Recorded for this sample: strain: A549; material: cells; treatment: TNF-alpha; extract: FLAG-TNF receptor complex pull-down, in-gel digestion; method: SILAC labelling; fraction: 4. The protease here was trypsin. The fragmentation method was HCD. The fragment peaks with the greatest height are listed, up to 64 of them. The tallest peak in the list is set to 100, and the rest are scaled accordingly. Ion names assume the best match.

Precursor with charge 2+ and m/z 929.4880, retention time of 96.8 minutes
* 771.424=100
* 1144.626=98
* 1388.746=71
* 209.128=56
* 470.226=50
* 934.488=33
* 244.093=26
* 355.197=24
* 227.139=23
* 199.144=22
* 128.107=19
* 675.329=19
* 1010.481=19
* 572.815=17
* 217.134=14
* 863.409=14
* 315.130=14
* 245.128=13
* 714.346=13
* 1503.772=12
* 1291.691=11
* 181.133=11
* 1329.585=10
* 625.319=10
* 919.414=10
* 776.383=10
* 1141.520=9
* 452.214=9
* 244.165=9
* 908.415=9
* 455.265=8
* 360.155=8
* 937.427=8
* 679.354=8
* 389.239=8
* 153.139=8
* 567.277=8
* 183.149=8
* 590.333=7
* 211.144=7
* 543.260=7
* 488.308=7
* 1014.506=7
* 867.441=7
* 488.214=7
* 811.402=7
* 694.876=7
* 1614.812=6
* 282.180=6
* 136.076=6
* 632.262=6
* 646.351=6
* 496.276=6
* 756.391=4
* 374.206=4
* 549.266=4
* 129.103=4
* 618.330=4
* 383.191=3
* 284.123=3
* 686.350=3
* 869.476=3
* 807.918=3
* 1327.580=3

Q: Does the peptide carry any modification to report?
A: Yes; acetylation on the N-terminus.

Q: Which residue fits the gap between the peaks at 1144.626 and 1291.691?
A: Spacing 147.065 -> phenylalanine (F), residue mass 147.068.

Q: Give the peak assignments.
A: 128.107 [a1+], 129.103 [y1-H2O+], 136.076 [immonium Y], 183.149 [internal PL-CO], 199.144 [a2+], 209.128 [b2-H2O+], 211.144 [internal PL], 217.134 [internal PF-CO], 227.139 [b2+], 244.093 [internal QD], 245.128 [internal PF], 284.123 [internal PGE], 315.130 [internal AQD], 355.197 [b3+], 360.155 [internal DPF], 374.206 [internal PLY], 383.191 [internal PGEV], 389.239 [y3+], 452.214 [b4-H2O+], 455.265 [internal PFPL], 470.226 [b4+], 488.214 [internal QDPF], 488.308 [y4+], 496.276 [internal PGEVL], 549.266 [b5-H2O+], 567.277 [b5+], 572.815 [y10++], 618.330 [internal PFPLY], 625.319 [internal PGEVLE], 646.351 [y11++], 686.350 [a6+], 694.876 [y12++], 714.346 [b6+], 771.424 [y7+], 811.402 [b7+], 934.488 [y8+], 1144.626 [y10+], 1291.691 [y11+], 1388.746 [y12+], 1503.772 [y13+], 1614.812 [y14-NH3+]

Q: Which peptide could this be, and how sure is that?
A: [Acetyl]-LAQDPFPLYPGEVLEK (0.99)

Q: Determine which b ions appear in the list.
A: b2, b3, b4, b5, b6 and b7.

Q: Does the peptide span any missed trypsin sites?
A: None were missed.